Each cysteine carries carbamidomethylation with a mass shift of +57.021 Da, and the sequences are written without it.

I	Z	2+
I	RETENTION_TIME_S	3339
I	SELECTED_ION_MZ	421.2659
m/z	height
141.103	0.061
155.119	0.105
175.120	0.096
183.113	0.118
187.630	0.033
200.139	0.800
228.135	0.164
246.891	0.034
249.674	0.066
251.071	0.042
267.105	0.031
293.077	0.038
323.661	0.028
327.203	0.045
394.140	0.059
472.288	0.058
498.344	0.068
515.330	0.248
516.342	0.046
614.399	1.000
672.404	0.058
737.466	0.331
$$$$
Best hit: NIVNLLR
Reliability: 70%
Other contenders: VQVGGLIR (confidence 5%)
Observed mass: 840.517 Da
Annotation under the best match: 614.399 = y5; 200.139 = a2; 515.330 = y4; 228.135 = b2; 175.120 = y1; 327.203 = b3

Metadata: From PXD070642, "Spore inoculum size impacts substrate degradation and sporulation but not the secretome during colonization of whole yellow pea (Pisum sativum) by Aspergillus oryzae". Species in the dataset: Lathyrus oleraceus and Aspergillus oryzae RIB40. The study asks how spore inoculum size affects solid-state fermentation of whole yellow pea by Aspergillus oryzae, grown for 7 days. Aqueous extracts of colonized peas from different inoculum sizes were compared by secretome proteomics, alongside enzyme assays, colonization, biomass loss and sporulation. Recorded for this sample: material: aqueous extract of colonized pea; time: 7 days; medium: whole yellow pea (solid-state fermentation). Proteins were digested with trypsin. Instrument for these spectra: Orbitrap Exploris 480.